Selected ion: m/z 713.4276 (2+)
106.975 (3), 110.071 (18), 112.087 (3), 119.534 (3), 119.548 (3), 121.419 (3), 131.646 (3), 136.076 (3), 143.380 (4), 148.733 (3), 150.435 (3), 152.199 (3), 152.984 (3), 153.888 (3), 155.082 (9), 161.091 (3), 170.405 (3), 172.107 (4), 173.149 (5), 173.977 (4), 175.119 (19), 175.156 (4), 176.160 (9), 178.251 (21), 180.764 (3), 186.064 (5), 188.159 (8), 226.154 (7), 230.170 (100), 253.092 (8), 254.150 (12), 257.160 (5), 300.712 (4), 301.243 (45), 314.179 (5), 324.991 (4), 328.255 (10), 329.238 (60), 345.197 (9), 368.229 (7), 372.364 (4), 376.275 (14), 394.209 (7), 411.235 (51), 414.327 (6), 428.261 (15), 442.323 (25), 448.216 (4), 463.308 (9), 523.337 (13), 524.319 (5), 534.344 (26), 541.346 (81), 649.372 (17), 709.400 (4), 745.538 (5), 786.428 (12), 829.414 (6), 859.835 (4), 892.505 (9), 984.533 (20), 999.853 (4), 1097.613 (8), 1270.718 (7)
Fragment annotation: 230.170 whole tag, 329.238 b1, 301.243 a1, 534.344 y3, 442.323 b2, 984.533 y7, 110.071 Imm-H, 649.372 y4, 376.275 y1, 786.428 y5, 463.308 y2, 892.505 b6, 1097.613 y8, 414.327 a2
Likeliest peptide: (+229.16)-VLPTHDASK(+229.16)
Confidence in the match: 0.99
Mods: a TMT 6/10/11-plex tag on the N-terminus and a TMT 6/10/11-plex tag on K9; Elemental formula: C58[13C]8H110N14[15N]2O18; Precursor mass error: +0.9 ppm; Intensity explained: 47%; Protein match: Filamin-A (FLNA, P21333); Location: 1539-1547; Organism: Homo sapiens; Measured neutral mass: 1424.841 Da; Residues the ladder does not order: P3-T4

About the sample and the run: Organism: Homo sapiens. Conditions of this sample: material: secretome (cell culture supernatant). Enzyme: trypsin. The instrument used was Q Exactive.